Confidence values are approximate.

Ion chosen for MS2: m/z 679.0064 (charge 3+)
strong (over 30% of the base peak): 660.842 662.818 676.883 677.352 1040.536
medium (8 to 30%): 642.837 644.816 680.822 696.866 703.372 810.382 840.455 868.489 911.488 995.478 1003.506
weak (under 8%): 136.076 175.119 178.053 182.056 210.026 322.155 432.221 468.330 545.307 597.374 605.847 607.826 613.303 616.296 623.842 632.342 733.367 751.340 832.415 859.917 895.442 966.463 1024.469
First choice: RLVVEQDAEYEASLAADR
Assignment confidence: confident
Modifications: none
Mass error: -2.2 ppm
Matched intensity: 22%
Source protein: UBX domain-containing protein (CHLRE_03g200100v5, A0A2K3DZI1)
Species: Chlamydomonas reinhardtii
Observed mass: 2033.997 Da
Ion assignments: 136.076 [imm(Y)], 175.119 [y(1)], 432.221 [y(4)], 468.330 [b(4)], 545.307 [y(5)], 597.374 [b(5)], 632.342 [y(6)], 703.372 [y(7)], 832.415 [y(8)], 840.455 [b(7)], 911.488 [b(8)], 995.478 [y(9)], 1040.536 [b(9)]

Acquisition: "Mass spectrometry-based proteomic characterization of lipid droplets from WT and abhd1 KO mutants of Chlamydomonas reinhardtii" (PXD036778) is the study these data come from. Origin (species): Chlamydomonas reinhardtii. Recorded for this sample: material: isolated lipid droplets; treatment: nitrogen starvation; genotype: abhd1-1 knockout. Proteolysis was carried out with trypsin. Instrument used: Q Exactive HF.